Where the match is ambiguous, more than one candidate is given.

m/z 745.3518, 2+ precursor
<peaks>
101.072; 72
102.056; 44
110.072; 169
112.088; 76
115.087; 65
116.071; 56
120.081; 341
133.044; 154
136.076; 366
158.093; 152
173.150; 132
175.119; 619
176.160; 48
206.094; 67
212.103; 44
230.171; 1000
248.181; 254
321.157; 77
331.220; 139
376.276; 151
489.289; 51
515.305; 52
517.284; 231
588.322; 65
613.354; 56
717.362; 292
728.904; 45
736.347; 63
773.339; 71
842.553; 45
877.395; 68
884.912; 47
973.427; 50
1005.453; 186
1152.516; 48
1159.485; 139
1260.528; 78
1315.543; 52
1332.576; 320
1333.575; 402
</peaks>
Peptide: [TMT6plex]-TGEAEC[Carbamidomethyl]QFYR (99%)
Chemical formula: C61[13C]4H97N16[15N]O21S
Calculated mass: 1488.6870 Da
Precursor error: +1.4 ppm
Explained intensity: 67%
Taxon: Oreochromis niloticus
Labelled peaks: 175.119 = y1, 773.339 = y5, 973.427 = y7, 1159.485 = y9, 331.220 = b1, 517.284 = b3, 588.322 = b4, 717.362 = b5, 877.395 = b6, 1005.453 = b7, 1152.516 = b8, 158.093 = y1-NH3, 321.157 = y2-NH3, 489.289 = a3, 736.347 = precursor-H2O 2+, 101.072 = imm Q, 102.056 = imm E, 112.088 = imm R-NH3, 120.081 = imm F, 133.044 = imm C(cam), 136.076 = imm Y, 230.171 = tag ion

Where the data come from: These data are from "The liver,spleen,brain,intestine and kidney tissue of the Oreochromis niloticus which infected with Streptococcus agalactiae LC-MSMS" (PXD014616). The sample derives from Oreochromis niloticus niloticus. Nile tilapia were infected with a virulent Streptococcus agalactiae strain (HN016) or its attenuated passage-derived strain (YM001), alongside uninfected controls, to study how the pathogen causes acute meningitis. Host tissues were analysed by TMT-labelled quantitative proteomics with high-pH peptide fractionation. Experimental condition: fraction: 5. Proteins were subjected to digestion with trypsin. The instrument was Q Exactive, and the fragmentation method was HCD.